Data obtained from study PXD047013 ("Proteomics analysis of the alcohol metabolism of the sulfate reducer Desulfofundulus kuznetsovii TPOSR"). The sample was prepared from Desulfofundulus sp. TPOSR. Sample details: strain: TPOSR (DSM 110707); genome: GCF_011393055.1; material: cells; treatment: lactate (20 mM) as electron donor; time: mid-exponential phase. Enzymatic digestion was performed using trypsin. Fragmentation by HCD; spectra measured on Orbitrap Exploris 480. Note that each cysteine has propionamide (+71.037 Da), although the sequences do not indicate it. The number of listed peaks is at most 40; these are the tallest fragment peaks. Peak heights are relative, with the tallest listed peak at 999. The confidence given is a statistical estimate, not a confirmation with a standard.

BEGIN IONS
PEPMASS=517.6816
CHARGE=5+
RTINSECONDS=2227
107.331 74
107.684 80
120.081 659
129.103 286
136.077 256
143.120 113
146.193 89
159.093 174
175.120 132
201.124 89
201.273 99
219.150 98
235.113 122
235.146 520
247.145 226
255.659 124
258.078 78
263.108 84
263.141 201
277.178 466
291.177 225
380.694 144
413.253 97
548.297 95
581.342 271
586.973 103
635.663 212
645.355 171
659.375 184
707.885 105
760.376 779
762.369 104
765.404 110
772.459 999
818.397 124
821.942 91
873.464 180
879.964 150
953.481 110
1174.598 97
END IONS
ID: VAKNPAVFDLDKLNWLN[Deamidated]GHYIR (confidence 0.98)
Precursor mass error: +4.6 ppm
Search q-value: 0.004
Fragment matches: 120.081: Imm-F, 136.077: Imm-Y, 143.120: a2, 159.093: Imm-W, 175.120: y1, 247.145: b5-NH3^2+, 255.659: b5^2+, 291.177: b6^2+, 380.694: y6^2+, 413.253: b4, 548.297: y13^3+, 581.342: b6, 635.663: y15^3+, 645.355: y5, 707.885: y11^2+, 760.376: y6, 765.404: y12^2+, 821.942: y13^2+, 873.464: y7